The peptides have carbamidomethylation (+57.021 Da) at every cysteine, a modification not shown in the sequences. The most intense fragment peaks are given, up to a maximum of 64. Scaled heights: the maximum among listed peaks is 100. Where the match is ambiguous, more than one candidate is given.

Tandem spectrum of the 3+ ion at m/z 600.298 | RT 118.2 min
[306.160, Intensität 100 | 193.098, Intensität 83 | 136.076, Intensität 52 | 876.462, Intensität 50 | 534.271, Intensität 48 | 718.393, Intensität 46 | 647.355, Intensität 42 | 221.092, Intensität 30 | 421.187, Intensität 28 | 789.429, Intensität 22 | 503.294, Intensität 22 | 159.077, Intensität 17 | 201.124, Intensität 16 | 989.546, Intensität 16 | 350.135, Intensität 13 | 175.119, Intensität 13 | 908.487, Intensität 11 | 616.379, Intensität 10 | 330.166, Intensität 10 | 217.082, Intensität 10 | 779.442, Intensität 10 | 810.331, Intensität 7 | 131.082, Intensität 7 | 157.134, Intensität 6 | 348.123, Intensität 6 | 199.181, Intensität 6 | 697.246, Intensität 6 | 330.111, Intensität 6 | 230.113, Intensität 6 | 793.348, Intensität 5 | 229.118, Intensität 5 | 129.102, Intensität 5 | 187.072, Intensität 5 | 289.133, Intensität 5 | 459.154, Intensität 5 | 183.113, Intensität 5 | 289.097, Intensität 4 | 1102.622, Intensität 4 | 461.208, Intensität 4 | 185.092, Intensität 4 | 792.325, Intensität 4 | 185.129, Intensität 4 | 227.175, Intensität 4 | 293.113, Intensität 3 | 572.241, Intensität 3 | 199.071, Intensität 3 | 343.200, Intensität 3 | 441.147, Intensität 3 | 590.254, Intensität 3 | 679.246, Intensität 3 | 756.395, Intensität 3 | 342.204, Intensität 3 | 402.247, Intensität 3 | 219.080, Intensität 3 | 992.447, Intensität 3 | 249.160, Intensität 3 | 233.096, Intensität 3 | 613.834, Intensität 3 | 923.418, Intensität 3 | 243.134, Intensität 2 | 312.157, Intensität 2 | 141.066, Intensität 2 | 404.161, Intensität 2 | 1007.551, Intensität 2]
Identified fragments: 175.119 is y1+, 306.160 is y2+, 421.187 is y3+, 534.271 is y4+, 647.355 is y5+, 718.393 is y6+, 789.429 is y7+, 876.462 is y8+, 989.546 is y9+, 1102.622 is y10+, 221.092 is b2+, 350.135 is b3+, 697.246 is b6+, 810.331 is b7+, 923.418 is b8+, 289.133 is y2-NH3+, 404.161 is y3-NH3+, 679.246 is b6-H2O+, 792.325 is b7-H2O+, 992.447 is b9-H2O+, 193.098 is a2+, 131.082 is internal-SA-CO, 141.066 is internal-SA-H2O, 157.134 is internal-AL-CO, 159.077 is internal-SA, 183.113 is internal-LS-H2O, 185.129 is internal-AL, 199.071 is internal-SE-H2O, 199.181 is internal-LL-CO, 201.124 is internal-LS, 217.082 is internal-SE, 219.080 is internal-MS, 227.175 is internal-LL, 229.118 is internal-LD, 230.113 is internal-SAA, 243.134 is internal-EL, 293.113 is internal-YE, 312.157 is internal-SEL-H2O, 330.111 is internal-EMS-H2O, 330.166 is internal-SEL, 342.204 is internal-LLD, 343.200 is internal-LSAA, 348.123 is internal-EMS, 461.208 is internal-MSEL, 136.076 is Imm-Y
Rank 1: GYEMSELLSAALLDMR 99%
Modified residues: none
Chemical formula: C77H127N19O26S2
Calculated monoisotopic mass: 1797.8641 Da
Explained intensity: 87%
Precursor neutral mass: 1797.872 Da
Order taken from the database: G1-Y2, M4-E6

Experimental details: Material from Escherichia coli was analysed. Experimental condition: strain: K-12; material: cell pellet; medium: M9 minimal medium with glucose. Proteins were cut into peptides with trypsin. Instrument = Q Exactive Plus; fragmentation = HCD.